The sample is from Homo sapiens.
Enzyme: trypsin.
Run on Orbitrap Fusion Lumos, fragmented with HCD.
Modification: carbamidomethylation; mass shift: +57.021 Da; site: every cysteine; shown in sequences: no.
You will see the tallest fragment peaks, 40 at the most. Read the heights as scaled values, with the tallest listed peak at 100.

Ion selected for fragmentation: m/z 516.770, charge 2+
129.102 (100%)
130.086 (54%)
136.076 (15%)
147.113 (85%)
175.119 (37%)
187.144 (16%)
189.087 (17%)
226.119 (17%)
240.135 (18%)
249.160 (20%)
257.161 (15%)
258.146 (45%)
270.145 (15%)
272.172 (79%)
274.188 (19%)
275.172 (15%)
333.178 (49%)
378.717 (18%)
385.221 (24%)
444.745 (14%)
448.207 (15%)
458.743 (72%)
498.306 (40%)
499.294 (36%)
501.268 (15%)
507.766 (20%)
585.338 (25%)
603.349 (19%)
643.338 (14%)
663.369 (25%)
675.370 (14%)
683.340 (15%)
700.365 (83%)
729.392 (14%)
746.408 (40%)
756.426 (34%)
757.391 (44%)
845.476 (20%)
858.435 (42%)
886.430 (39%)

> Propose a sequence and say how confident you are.
QKQLSDGEK
Probability: 0.99
Alternatives: nothing close

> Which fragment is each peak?
129.102 y1-H2O; 130.086 y1-NH3; 147.113 y1; 240.135 b2-NH3; 257.161 b2; 258.146 y2-H2O; 333.178 y3; 385.221 b3; 448.207 y4; 498.306 b4; 507.766 p-H2O 2+; 585.338 b5; 683.340 b6-NH3; 700.365 b6; 729.392 a7; 757.391 b7; 858.435 a8; 886.430 b8

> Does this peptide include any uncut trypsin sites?
Total missed: 1 (after K2).

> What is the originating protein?
Neuronal acetylcholine receptor subunit beta-3 (CHRNB3, Q05901), residues 378 to 386.

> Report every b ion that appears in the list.
b2, b3, b4, b5, b6, b7 and b8.